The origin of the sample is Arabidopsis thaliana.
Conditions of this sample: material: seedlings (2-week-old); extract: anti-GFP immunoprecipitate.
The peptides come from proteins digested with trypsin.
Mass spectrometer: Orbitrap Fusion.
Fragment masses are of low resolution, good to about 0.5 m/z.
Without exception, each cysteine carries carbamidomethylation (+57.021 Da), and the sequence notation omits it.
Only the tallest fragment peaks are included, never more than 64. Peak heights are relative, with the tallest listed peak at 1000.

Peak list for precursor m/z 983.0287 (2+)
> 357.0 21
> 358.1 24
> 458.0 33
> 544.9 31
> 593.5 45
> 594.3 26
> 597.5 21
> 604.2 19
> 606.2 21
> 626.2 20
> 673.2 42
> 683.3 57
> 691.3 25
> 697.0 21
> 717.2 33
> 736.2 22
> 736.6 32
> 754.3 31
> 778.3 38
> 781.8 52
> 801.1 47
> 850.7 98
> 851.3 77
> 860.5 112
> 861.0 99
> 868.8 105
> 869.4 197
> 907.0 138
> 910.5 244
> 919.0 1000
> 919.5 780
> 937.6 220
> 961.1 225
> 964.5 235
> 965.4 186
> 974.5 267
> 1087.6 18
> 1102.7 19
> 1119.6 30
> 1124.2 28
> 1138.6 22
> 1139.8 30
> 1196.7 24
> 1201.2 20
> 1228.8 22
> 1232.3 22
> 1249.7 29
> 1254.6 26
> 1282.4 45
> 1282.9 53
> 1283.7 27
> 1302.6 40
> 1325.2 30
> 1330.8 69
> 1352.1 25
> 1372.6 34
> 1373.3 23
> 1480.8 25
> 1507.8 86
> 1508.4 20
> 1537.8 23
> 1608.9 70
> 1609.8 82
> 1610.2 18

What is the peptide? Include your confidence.
RAETPAGYPCIRPIHVK, firm

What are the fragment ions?
593.5 y5
626.2 b6
683.3 b7
860.5 b15++ or y15-H2O++
869.4 y15++
910.5 b16++
1102.7 y9-NH3
1119.6 y9
1372.6 b12
1507.8 y13
1608.9 y14
1609.8 y14 M+1

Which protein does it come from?
Germin-like protein subfamily 3 member 1 (GLP1, P94040), residues 29 to 45 (not unique: other genes encoding it, 1).

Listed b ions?
b6, b7, b12 and b16.

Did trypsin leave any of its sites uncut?
1 in total, after R1.

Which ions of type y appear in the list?
y5, y9, y13, y14 and y15.